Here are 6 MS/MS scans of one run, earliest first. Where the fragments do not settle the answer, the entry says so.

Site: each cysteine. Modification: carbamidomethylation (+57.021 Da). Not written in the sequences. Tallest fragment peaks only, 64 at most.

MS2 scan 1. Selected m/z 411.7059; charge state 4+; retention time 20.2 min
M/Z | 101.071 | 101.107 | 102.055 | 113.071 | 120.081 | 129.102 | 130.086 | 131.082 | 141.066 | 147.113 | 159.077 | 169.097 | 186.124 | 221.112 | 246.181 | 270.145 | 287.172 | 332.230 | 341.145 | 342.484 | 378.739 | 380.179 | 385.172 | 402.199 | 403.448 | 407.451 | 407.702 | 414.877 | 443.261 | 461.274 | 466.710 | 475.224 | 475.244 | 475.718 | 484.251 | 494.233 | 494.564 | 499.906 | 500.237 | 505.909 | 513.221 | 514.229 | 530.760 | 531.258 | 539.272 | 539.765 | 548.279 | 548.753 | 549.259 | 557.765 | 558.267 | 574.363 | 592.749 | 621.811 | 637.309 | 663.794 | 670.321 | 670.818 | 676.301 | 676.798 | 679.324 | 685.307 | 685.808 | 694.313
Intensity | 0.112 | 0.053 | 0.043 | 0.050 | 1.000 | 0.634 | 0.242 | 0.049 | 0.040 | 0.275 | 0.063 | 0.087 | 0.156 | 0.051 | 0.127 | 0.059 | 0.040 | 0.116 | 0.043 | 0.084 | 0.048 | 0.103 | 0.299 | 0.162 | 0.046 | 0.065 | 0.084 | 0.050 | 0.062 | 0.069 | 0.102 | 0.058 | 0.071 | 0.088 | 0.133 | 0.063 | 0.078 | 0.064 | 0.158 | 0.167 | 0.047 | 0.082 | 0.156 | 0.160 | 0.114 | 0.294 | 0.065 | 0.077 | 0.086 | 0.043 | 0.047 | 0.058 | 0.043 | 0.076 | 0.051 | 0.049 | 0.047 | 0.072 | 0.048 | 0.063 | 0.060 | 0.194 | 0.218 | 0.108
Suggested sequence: not identified

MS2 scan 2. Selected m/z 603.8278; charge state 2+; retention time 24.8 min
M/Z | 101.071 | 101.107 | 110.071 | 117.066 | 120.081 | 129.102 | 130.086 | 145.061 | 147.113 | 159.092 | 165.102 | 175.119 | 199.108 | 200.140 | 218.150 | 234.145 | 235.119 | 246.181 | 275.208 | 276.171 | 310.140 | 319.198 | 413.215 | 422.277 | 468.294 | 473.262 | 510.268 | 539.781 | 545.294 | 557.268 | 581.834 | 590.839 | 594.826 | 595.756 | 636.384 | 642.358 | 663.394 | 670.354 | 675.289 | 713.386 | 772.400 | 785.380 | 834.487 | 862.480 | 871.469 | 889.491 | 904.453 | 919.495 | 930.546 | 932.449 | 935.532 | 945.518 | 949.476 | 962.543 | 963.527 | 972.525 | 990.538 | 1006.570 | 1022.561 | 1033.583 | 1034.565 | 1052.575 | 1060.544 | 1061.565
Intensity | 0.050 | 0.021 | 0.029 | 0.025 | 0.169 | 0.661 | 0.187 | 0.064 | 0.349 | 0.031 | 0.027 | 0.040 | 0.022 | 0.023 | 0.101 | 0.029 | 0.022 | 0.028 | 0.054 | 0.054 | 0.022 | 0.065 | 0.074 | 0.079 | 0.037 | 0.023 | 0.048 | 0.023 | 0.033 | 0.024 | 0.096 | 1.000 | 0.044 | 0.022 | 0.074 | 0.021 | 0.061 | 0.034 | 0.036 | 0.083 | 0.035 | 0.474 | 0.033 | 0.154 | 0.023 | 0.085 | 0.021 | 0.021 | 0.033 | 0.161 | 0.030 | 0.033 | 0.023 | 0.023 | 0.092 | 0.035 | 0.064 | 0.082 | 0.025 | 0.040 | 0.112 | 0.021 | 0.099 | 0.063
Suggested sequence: (+27.99)-RIDGSLDFKK
Chance of being right: 80%
Assigned peaks: imm(K) = 101.107; imm(F) = 120.081; y1-H2O = 129.102; y1-NH3 = 130.086; y1 = 147.113; y2 = 275.208; b3 = 413.215; y3 = 422.277; b5 = 557.268; precursor-H2O++ = 594.826; a6 = 642.358; b6 = 670.354; b7 = 785.380; a8 = 904.453; b8 = 932.449; y9 = 1022.561; b9 = 1060.544

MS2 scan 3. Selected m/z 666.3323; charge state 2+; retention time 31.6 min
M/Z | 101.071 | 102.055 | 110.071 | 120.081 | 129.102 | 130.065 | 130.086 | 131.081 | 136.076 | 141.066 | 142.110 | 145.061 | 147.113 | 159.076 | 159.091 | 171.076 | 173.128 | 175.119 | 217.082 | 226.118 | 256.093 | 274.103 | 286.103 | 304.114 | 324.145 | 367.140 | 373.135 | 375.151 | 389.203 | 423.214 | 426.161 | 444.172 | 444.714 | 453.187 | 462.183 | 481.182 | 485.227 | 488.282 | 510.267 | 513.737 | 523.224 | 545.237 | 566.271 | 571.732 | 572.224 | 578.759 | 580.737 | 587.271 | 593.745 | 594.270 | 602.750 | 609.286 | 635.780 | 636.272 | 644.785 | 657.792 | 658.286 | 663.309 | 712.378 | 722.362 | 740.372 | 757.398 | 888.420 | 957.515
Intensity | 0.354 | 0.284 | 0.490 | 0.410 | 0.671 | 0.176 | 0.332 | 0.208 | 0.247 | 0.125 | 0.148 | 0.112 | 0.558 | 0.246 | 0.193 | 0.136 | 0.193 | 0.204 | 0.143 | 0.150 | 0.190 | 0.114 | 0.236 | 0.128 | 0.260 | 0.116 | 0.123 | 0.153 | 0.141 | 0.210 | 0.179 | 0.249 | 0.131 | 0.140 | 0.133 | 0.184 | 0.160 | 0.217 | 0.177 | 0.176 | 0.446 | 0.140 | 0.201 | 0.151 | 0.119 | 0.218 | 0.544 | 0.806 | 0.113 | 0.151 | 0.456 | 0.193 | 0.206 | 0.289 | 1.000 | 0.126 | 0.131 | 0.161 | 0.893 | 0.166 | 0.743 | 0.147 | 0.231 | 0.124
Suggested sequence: ASDTSIT(-18.01)WNNLK
Chance of being right: 85%
Assigned peaks: y1-H2O = 129.102; y1-NH3 = 130.086; a2 = 131.081; b2-H2O = 141.066; y1 = 147.113; b2 = 159.076; imm(W) = 159.091; b3-H2O = 256.093; b3 = 274.103; SDT-H2O internal = 286.103; SDT internal = 304.114; b4 = 375.151; b5-H2O = 444.172; b5 = 462.183; y4 = 488.282; y6-NH3 = 740.372; y6 = 757.398; y8 = 957.515

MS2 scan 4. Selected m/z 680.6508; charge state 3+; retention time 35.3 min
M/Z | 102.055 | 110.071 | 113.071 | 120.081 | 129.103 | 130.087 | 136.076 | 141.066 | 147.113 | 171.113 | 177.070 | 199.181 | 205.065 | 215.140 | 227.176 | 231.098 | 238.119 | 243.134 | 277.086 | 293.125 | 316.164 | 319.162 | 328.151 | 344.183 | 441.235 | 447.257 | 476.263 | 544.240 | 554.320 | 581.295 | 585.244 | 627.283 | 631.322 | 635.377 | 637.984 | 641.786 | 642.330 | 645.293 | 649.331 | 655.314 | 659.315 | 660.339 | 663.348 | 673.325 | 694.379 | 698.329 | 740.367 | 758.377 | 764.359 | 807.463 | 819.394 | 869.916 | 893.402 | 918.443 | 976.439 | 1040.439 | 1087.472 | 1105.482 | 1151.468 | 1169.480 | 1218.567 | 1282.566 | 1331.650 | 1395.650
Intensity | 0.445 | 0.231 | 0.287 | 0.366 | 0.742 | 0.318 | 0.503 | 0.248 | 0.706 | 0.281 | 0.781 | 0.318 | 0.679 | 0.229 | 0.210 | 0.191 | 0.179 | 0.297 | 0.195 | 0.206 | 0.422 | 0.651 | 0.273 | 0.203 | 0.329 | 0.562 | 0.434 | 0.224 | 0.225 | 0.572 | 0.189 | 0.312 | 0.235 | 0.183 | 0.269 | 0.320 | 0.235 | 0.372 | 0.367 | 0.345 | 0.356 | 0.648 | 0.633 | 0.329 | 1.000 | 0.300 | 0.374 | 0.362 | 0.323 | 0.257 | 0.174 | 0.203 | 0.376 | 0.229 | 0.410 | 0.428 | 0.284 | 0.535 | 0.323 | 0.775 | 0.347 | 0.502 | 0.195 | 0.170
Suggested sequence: M(+15.99)GPTELLIEMEDW(+31.99)KGDK
Chance of being right: 70%
Other candidates: M(+15.99)GPTELLIEM(+31.99)EDWKGDK (confidence 15%)
Positional isomers that this scan does not fully resolve.
Assigned peaks (first sequence): imm(E) = 102.055; y1-H2O = 129.103; y1-NH3 = 130.087; b2-CH4SO = 141.066; y1 = 147.113; a2 = 177.070; b2 = 205.065; b3-CH4SO = 238.119; y3 = 319.162; PTE internal = 328.151; TEL internal = 344.183; PTEL internal = 441.235; y4 = 447.257; PTELL internal = 554.320; b6-CH4SO = 581.295; y9++ = 585.244; b6-H2O = 627.283; y10++ = 641.786; b6 = 645.293; precursor-CH4SO+++ = 659.315; b7-CH4SO = 694.379; y11++ = 698.329; b7-H2O = 740.367; b7 = 758.377; b8-CH4SO = 807.463; y13++ = 819.394; y14++ = 869.916; y15++ = 918.443; y8 = 1040.439; y9-H2O = 1151.468; y9 = 1169.480; y10 = 1282.566; y11 = 1395.650

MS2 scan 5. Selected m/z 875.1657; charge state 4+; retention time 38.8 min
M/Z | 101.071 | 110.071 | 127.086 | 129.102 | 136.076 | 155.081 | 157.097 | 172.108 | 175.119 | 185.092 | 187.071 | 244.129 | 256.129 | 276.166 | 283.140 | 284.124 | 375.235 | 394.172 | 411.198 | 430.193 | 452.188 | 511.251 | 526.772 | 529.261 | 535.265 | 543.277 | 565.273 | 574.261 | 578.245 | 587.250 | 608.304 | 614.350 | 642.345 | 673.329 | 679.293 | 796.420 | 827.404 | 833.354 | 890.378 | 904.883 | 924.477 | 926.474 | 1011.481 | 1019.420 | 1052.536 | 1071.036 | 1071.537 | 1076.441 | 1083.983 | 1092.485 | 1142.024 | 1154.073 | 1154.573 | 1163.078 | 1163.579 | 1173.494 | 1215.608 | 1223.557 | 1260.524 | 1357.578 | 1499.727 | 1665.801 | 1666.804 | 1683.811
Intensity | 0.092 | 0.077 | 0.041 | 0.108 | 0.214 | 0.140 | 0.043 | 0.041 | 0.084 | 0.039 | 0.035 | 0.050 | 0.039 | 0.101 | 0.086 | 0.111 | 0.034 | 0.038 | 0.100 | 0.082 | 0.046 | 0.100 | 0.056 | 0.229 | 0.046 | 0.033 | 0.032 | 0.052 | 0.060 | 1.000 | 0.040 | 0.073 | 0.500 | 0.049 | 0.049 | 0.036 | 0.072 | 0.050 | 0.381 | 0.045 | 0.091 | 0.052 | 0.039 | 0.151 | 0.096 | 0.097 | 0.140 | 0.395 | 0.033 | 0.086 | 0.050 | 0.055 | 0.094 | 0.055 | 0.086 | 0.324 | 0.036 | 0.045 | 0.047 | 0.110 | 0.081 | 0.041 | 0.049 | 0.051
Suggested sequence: ADDKVLPGQQYVYVLHANEPSPGEGD(-18.01)SNCVTR
Chance of being right: 60%
Other candidates: ADDKVLPGQQYVYVLHANEPSPGEGDS(-18.01)NCVTR (confidence 30%)
Positional isomers that this scan does not fully resolve.
Assigned peaks (first sequence): imm(Q) = 101.071; imm(H) = 110.071; PG-CO internal = 127.086; imm(Y) = 136.076; PG internal = 155.081; PS-CO internal = 157.097; y1 = 175.119; PS internal = 185.092; b2 = 187.071; DK internal = 244.129; b5-H2O++ = 256.129; y2 = 276.166; PGQ internal = 283.140; PGE internal = 284.124; y3 = 375.235; PGQQ internal = 411.198; b4 = 430.193; HANE internal = 452.188; b5-H2O = 511.251; b10++ = 526.772; b5 = 529.261; y4 = 535.265; PGQQY internal = 574.261; y11-H2O++ = 578.245; y11++ = 587.250; b11++ = 608.304; a6 = 614.350; b6 = 642.345; PGQQYV internal = 673.329; y13++ = 679.293; b8 = 796.420; y7 = 833.354; y8 = 890.378; y17++ = 904.883; b9 = 924.477; y9 = 1019.420; b10 = 1052.536; b19++ = 1071.036; b19++ isotope = 1071.537; y10 = 1076.441; y20-NH3++ = 1083.983; y20++ = 1092.485; y21++ = 1142.024; b21-H2O++ = 1154.073; b21-NH3++ = 1154.573; b21++ = 1163.078; b21++ isotope = 1163.579; y11 = 1173.494; b11 = 1215.608; y22++ = 1223.557; y12 = 1260.524; y13 = 1357.578

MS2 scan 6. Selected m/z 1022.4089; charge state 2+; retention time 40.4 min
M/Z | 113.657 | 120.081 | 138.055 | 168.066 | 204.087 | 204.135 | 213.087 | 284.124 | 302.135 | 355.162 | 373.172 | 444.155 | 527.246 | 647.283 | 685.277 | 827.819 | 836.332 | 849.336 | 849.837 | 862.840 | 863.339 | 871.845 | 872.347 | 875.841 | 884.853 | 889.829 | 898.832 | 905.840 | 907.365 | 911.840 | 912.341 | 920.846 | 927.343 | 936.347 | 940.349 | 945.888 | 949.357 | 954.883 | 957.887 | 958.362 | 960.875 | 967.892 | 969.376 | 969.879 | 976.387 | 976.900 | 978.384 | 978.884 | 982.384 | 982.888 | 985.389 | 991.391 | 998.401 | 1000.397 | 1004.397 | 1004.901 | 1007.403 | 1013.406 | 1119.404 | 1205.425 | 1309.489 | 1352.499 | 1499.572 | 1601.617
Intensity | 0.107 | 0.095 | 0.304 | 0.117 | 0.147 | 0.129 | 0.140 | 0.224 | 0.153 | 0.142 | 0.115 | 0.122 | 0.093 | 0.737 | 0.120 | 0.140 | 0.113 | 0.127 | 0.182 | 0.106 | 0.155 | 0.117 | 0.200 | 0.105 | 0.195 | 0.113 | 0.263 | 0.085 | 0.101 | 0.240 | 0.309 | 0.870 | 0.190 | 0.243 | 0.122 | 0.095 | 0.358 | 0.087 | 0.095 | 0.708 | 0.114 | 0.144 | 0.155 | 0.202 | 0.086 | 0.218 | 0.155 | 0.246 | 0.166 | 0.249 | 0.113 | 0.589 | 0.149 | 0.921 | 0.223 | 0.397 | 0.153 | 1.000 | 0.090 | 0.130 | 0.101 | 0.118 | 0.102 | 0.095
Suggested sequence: ETAAATFFSSSCVPCADGK with a calcium ion in place of two protons (+37.947 Da) (unlocalised)
Chance of being right: 40%
Assigned peaks: imm(F) = 120.081; y2 = 204.135; b2-H2O = 213.087; b3-H2O = 284.124; b3 = 302.135; b4-H2O = 355.162; b4 = 373.172; b6-H2O = 527.246; y15-NH3++ = 827.819; y15++ = 836.332; y16-H2O++ = 862.840; y16-NH3++ = 863.339; y16++ = 871.845; y16++ isotope = 872.347; y17++ = 907.365; y18++ = 957.887; precursor-H2O++ = 1013.406; y11 = 1205.425; y12 = 1352.499; y13 = 1499.572

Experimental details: The sample analysed here came from Mus musculus. The protease here was trypsin. For these spectra the fragmentation method was HCD.